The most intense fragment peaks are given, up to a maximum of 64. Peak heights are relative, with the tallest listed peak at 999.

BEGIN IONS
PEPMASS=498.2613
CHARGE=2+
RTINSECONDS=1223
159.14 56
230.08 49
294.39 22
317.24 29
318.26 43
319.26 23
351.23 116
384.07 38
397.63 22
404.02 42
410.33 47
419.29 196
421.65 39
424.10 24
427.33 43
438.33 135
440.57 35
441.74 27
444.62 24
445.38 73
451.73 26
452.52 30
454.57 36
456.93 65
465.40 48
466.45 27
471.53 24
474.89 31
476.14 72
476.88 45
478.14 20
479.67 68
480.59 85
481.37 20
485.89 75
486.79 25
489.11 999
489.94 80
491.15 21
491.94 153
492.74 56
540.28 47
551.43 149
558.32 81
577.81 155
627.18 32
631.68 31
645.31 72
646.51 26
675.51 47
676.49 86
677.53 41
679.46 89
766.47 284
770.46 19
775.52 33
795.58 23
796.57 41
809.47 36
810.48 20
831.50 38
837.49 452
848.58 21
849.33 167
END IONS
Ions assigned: precursor-H2O 2+ (489.11); y8 (837.49); y7 (766.47); y8 2+ (419.29); b9 (849.33); y5 (551.43); y4 (438.33); y3 (351.23); y6 (679.46); b6 (558.32); b5 (445.38); b7 (645.31); b2 (159.14); b3 (230.08); b6-H2O (540.28); b5-H2O (427.33); b9-H2O (831.50); b4 (317.24); b7 M+1 (646.51)
Proposed peptide: SAASQISGFK 0.99
Molecular formula: C43H70N12O15 | Calculated mass: 994.5084 Da | Precursor error: -0.3 ppm | Intensity explained: 61% | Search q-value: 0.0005 | Stretches of unproven order: S1-A2, G8-F9

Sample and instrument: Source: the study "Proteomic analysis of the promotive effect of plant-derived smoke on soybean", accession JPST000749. Sample details: organism: Glycine max (soybean). Peptides were generated by digestion with trypsin. The instrument was LTQ Orbitrap. Fragment tolerance: 0.5 m/z.